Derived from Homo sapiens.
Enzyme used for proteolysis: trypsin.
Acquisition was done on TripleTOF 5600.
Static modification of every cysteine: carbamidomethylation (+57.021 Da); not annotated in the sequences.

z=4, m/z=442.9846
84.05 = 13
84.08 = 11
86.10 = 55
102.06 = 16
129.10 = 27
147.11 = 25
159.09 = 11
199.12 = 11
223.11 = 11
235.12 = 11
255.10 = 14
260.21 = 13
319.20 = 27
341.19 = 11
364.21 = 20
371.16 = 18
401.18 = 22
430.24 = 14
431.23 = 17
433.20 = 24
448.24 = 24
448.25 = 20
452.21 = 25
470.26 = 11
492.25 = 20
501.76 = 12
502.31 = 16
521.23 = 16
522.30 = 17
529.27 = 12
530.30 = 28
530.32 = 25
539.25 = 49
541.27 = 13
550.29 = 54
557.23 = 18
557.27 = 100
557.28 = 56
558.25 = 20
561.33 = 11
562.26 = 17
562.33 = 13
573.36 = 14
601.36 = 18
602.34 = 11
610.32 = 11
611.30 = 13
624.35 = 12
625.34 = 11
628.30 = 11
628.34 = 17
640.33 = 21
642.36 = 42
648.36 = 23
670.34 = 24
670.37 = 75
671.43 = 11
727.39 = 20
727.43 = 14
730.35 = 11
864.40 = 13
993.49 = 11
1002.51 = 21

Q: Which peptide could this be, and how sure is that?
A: DREVGIPPEQSLETAK
Estimated probability: 0.90

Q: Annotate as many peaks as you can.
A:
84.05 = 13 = imm(E-18)
84.08 = 11 = ?
86.10 = 55 = imm(L/I)
102.06 = 16 = imm(E)
129.10 = 27 = y1-18
147.11 = 25 = y1
159.09 = 11 = ?
199.12 = 11 = ?
223.11 = 11 = ?
235.12 = 11 = ?
255.10 = 14 = ?
260.21 = 13 = ?
319.20 = 27 = y3
341.19 = 11 = ?
364.21 = 20 = ?
371.16 = 18 = ?
401.18 = 22 = b3
430.24 = 14 = y4-18
431.23 = 17 = ?
433.20 = 24 = ?
448.24 = 24 = y4
448.25 = 20 = ?
452.21 = 25 = internal-PPEQ
470.26 = 11 = ?
492.25 = 20 = ?
501.76 = 12 = y9^2
502.31 = 16 = ?
521.23 = 16 = ?
522.30 = 17 = ?
529.27 = 12 = a5
530.30 = 28 = ?
530.32 = 25 = ?
539.25 = 49 = b5-18
541.27 = 13 = ?
550.29 = 54 = y10^2
557.23 = 18 = ?
557.27 = 100 = b5
557.28 = 56 = ?
558.25 = 20 = ?
561.33 = 11 = y5
562.26 = 17 = ?
562.33 = 13 = ?
573.36 = 14 = ?
601.36 = 18 = ?
602.34 = 11 = ?
610.32 = 11 = ?
611.30 = 13 = ?
624.35 = 12 = ?
625.34 = 11 = ?
628.30 = 11 = ?
628.34 = 17 = ?
640.33 = 21 = ?
642.36 = 42 = a6
648.36 = 23 = y6
670.34 = 24 = b6
670.37 = 75 = ?
671.43 = 11 = ?
727.39 = 20 = ?
727.43 = 14 = ?
730.35 = 11 = ?
864.40 = 13 = ?
993.49 = 11 = b9
1002.51 = 21 = y9

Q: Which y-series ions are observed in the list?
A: y1, y3, y4, y5, y6, y9 and y10.

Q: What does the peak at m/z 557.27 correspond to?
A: At m/z 557.27: b5, corresponding to the first 5 residues (DREVG), charge 1+.